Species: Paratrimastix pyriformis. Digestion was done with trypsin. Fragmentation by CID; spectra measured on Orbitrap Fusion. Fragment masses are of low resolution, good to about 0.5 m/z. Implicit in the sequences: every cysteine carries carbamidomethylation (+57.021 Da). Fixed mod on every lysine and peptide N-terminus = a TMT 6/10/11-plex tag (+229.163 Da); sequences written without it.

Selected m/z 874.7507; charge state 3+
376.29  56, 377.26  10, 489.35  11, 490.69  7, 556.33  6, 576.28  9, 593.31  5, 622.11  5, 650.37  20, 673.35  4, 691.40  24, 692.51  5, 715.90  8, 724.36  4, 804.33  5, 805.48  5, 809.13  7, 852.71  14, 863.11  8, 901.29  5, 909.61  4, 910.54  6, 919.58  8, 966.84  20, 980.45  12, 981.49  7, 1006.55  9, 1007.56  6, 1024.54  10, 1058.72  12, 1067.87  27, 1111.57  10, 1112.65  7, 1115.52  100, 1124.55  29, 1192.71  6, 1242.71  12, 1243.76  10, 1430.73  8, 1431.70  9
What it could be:
#1 SFEMQGAMMGMGESDIDSIK [0.99]
PTMs: only the fixed ones
Chemical formula: C104[13C]8H182N24[15N]2O37S4
Calculated mass: 2621.2251 Da
Error: +2.0 ppm
Cleavages seen: 12 of 19
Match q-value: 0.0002
Protein match: Transmembrane CLPTM1 family protein (PAPYR_3652, A0ABQ8UM54)
Residues: 302-321
Taxon: Paratrimastix pyriformis
Observed mass: 2621.230 Da
Residues whose order the peaks leave open: S1-E3, Q5-A7, G12-E13, D15-I16, D17-S18
Peak annotations: 376.29 (y1), 1067.87 (b18^2), 691.40 (y4), 966.84 (b16^2), 650.37 (b10^2), 852.71 (b14^2), 1242.71 (b9), 1058.72 (b18-H2O^2), 980.45 (b7), 489.35 (y2), 377.26 (y1 M+1), 1111.57 (b8), 1243.76 (b9 M+1), 1431.70 (b11 M+1), 576.28 (y3 or b3-NH3), 1006.55 (y7), 1430.73 (b11), 715.90 (b11^2), 919.58 (y6), 1112.65 (b8 M+1), 809.13 (b13^2), 981.49 (b7 M+1), 1192.71 (y9), 1007.56 (y7 M+1), 556.33 (b8^2), 593.31 (b3), 692.51 (y4 M+1), 673.35 (y4-H2O), 724.36 (b4)